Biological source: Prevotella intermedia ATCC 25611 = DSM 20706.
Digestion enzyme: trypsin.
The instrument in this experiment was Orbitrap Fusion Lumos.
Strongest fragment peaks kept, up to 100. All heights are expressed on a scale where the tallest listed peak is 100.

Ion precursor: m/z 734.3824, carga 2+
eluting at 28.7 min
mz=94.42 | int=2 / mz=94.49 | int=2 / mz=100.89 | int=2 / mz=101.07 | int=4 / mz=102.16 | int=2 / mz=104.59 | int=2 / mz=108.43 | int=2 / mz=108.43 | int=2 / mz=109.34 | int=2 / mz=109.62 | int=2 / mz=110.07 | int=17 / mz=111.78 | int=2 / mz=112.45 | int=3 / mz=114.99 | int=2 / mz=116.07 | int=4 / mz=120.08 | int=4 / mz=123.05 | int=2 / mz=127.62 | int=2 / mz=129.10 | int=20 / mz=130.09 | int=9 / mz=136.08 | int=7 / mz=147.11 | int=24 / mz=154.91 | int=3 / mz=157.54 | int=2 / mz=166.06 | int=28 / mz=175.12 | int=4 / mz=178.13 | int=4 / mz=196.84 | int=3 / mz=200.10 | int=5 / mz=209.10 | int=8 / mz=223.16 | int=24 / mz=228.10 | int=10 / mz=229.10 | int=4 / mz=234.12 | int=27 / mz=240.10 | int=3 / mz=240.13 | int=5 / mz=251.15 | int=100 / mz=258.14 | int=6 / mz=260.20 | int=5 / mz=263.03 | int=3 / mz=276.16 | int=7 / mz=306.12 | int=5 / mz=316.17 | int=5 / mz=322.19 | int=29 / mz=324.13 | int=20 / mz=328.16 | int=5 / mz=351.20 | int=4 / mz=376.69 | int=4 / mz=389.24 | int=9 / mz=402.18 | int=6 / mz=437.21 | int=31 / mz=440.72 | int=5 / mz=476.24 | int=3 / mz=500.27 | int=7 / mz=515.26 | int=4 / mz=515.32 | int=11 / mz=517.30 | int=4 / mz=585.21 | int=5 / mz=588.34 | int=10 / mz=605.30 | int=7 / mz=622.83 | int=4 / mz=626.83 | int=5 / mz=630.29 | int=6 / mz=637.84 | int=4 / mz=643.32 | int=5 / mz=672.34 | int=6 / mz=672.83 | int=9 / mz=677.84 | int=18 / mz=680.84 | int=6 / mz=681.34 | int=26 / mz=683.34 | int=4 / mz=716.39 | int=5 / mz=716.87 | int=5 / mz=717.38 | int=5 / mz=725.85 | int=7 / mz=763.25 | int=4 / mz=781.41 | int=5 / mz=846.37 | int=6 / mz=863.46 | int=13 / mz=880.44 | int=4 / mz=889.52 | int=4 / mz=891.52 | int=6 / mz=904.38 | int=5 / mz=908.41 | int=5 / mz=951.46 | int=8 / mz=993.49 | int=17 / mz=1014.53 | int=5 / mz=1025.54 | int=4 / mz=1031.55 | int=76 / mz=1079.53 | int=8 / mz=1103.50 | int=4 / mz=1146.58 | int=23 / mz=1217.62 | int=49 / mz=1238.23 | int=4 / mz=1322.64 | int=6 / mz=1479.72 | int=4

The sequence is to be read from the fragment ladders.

With m/z 734.3824 and charge 2+, the precursor has a neutral mass of 1466.750 Da.

Series: y; read from: C-terminus; start: water plus a proton (19.018):
y1 147.11: +128.09 = K
y2 276.16: +129.05 = E
y3 389.24: +113.08 = L/I
y4 517.30: +128.06 = Q
y5 588.34: +71.04 = A
y6 716.39: +128.05 = Q
y7 863.46: +147.07 = F
y9 1031.55: +168.09 = possibly A + P
y10 1146.58: +115.03 = D
y11 1217.62: +71.04 = A
Spacing between the final y ion and MH+: 250.14 = possibly H + L/I

b ladder, starting at 1.007 for a proton, read from the N-terminus:
b2 251.15: +250.14 = possibly H + L/I
b3 322.19: +71.04 = A
b4 437.21: +115.02 = D
b6 605.30: +168.09 = possibly A + P
b8 880.44: +275.14 = possibly F + Q, or K + M(+15.99)
b9 951.46: +71.02 = A
b10 1079.53: +128.07 = Q
MH+ minus water minus the last b ion: 370.22 = unidentified residues

Partial sequence: (250.14 Da)AD(168.09 Da)FQAQLEK. Mass does not tell L from I, so L stands for either.

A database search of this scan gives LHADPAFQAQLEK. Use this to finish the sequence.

LH accounts for the 250.14 gap (calc. 250.143).
PA accounts for the 168.09 gap (calc. 168.090).
Total: 1466.752 Da calculated, 1466.750 Da from the precursor.

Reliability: confident
Assignments:
147.11 → y1
276.16 → y2
389.24 → y3
517.30 → y4
588.34 → y5
716.39 → y6
863.46 → y7
1031.55 → y9
1146.58 → y10
1217.62 → y11
677.84 → y12^2
251.15 → b2
322.19 → b3
437.21 → b4
605.30 → b6
376.69 → b7^2
880.44 → b8
440.72 → b8^2
951.46 → b9
1079.53 → b10
129.10 → y1-H2O
130.09 → y1-NH3
258.14 → y2-H2O
500.27 → y4-NH3
1014.53 → y9-NH3
223.16 → a2
200.10 → internal QA
209.10 → internal HA
316.17 → internal PAF
324.13 → internal HAD
328.16 → internal QAQ
515.26 → internal PAFQA
643.32 → internal PAFQAQ
101.07 → immonium Q
110.07 → immonium H
120.08 → immonium F